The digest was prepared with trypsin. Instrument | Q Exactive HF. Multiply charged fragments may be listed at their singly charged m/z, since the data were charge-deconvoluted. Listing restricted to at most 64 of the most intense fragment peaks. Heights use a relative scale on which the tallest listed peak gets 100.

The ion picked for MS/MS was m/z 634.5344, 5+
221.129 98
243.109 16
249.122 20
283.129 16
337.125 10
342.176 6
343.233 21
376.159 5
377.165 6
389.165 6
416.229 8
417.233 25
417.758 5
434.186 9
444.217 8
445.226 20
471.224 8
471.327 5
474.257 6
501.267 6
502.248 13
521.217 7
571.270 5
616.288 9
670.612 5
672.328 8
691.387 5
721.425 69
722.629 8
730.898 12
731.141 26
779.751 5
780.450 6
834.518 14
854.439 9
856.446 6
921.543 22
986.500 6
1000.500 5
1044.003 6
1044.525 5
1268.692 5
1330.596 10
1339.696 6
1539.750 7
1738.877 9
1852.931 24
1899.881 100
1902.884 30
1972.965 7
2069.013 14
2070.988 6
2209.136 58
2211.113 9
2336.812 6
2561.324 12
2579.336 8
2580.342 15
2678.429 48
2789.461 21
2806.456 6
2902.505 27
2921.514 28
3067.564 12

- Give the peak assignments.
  {"221.129": "a2", "243.109": "internal NQ", "249.122": "b2", "342.176": "internal NQV", "343.233": "y3", "417.758": "y7^2", "471.224": "internal PEMI", "471.327": "y4", "691.387": "y12^2", "721.425": "y6", "779.751": "y20^3", "834.518": "y7", "921.543": "y8", "986.500": "b17^2", "1268.692": "y11", "1339.696": "y23^2", "2209.136": "y19", "2561.324": "y22-H2O", "2579.336": "y22", "2580.342": "y22 isotope", "2678.429": "y23", "2789.461": "y24-NH3", "2806.456": "y24", "2902.505": "y25-H2O", "3067.564": "y26"}

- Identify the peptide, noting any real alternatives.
  1. TFNQVEIKPEMIGHYLAEFSISYKPVK 0.99

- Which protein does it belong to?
  Small ribosomal subunit protein uS19u (RPS15A, Q08112), residues 108 to 134 (not unique: other genes encoding it, 13).

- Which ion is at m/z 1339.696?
  The ion at m/z 1339.696 is y23^2, corresponding to the last 23 residues (VEIKPEMIGHYLAEFSISYKPVK), charge 2+.

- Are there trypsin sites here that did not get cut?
  None present.

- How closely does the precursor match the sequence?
  The m/z calculates to 634.5346, so the error is -0.3 ppm.